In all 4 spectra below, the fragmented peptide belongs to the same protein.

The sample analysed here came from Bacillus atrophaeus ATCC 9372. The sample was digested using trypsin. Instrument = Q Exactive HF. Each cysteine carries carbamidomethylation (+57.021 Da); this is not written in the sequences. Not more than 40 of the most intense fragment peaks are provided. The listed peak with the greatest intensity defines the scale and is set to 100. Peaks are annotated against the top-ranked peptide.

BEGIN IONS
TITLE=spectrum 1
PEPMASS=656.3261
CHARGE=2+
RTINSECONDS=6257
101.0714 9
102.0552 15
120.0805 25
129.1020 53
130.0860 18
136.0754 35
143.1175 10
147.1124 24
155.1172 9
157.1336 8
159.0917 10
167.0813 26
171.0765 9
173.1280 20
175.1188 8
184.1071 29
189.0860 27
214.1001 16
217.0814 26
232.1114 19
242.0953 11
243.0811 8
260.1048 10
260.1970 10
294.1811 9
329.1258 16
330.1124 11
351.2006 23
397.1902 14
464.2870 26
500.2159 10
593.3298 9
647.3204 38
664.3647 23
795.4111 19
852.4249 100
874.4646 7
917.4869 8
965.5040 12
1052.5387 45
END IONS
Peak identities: 147.1124: y1 +K; 294.1811: y2 +F; 351.2006: y3 +G; 464.2870: y4 +L; 593.3298: y5 +E; 664.3647: y6 +A; 795.4111: y7 +M; 852.4249: y8 +G; 965.5040: y9 +I; 1052.5387: y10 +S; 260.1048: b2 +QM; 129.1020: y1-18; 130.0860: y1-17; 242.0953: b2-18; 243.0811: b2-17; 329.1258: b3-18; 330.1124: b3-17; 500.2159: b5-17; 101.0714: a1; 232.1114: a2; 647.3204: precursor-18(2+); 102.0552: immonium E; 120.0805: immonium F
Assignment: QMSIGMAELGFK (99%)

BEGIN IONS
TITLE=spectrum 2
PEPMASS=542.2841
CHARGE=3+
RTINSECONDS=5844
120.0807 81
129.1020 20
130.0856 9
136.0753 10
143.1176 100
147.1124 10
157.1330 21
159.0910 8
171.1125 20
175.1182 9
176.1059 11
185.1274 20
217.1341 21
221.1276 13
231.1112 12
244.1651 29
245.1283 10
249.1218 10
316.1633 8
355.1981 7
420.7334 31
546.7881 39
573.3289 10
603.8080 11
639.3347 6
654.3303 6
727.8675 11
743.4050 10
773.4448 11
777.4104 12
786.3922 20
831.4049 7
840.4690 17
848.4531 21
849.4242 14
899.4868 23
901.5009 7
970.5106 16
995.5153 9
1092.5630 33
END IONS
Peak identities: 147.1124: y1 +K; 244.1651: y2 +P; 777.4104: y6; 848.4531: y7 +A; 1092.5630: y9 +PF; 546.7881: y9(2+); 603.8080: y10(2+) +N; 654.3303: y11(2+) +T; 727.8675: y12(2+) +F; 171.1125: b2 +GI; 129.1020: y1-18; 130.0856: y1-17; 355.1981: y3-18; 831.4049: b8-17; 143.1176: a2; 217.1341: PF-28 internal; 221.1276: FT-28 internal; 231.1112: FT-18 internal; 245.1283: PF internal; 249.1218: FT internal; 316.1633: PFA internal; 120.0807: immonium F
Assignment: GIFTNPFAFEKEPK (99%)

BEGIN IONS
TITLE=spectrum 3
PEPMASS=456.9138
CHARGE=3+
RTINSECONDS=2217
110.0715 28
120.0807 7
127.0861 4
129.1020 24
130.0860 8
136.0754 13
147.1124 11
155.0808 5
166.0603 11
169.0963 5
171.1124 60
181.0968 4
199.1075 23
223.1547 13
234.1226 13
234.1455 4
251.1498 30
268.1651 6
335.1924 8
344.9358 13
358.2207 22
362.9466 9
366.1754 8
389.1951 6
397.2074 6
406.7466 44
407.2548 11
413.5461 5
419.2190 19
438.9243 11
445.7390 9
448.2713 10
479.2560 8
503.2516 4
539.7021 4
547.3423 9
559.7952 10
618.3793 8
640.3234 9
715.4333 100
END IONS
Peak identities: 147.1124: y1 +K; 234.1455: y2 +S; 397.2074: y3 +Y; 199.1075: y3(2+); 640.3234: y5 +DK; 389.1951: y6(2+) +H; 445.7390: y7(2+) +L; 503.2516: y8(2+) +D; 559.7952: y9(2+) +L; 419.2190: y10(3+) +H; 251.1498: b2 +LH; 479.2560: b4 +LD; 129.1020: y1-18; 130.0860: y1-17; 223.1547: a2; 366.1754: HLD internal; 110.0715: immonium H; 136.0754: immonium Y
Assignment: LHLDLHDKYSK (99%)
Probably co-isolated: TPPAVISTK, 2+, precursor 457.27. Ions: 335.1924: y3; 547.3423: y5; 618.3793: y6; 715.4333: y7

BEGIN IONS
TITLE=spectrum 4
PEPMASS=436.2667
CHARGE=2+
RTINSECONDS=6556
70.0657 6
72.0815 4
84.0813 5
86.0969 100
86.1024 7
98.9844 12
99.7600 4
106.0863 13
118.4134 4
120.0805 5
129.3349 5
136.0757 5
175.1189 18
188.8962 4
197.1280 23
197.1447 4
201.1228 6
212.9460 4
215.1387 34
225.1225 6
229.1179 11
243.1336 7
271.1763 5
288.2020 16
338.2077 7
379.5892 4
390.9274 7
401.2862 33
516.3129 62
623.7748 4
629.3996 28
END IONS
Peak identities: 175.1189: y1 +R; 288.2020: y2 +L; 401.2862: y3 +L; 516.3129: y4 +D; 629.3996: y5 +L; 243.1336: b2 +EL; 271.1763: y2-17; 225.1225: b2-18; 338.2077: b3-18; 215.1387: a2; 201.1228: LD-28 internal; 229.1179: LD internal; 86.0969: immonium L/I
Assignment: ELLDLLR (99%)

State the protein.
tRNA-dihydrouridine synthase (BATR1942_01630, A0ABM5LUA1).

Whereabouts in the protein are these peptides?
QMSIGMAELGFK (86-97), GIFTNPFAFEKEPK (234-247), ELLDLLR (253-259), LHLDLHDKYSK (260-270).

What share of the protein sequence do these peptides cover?
44 of 327 residues covered (13%).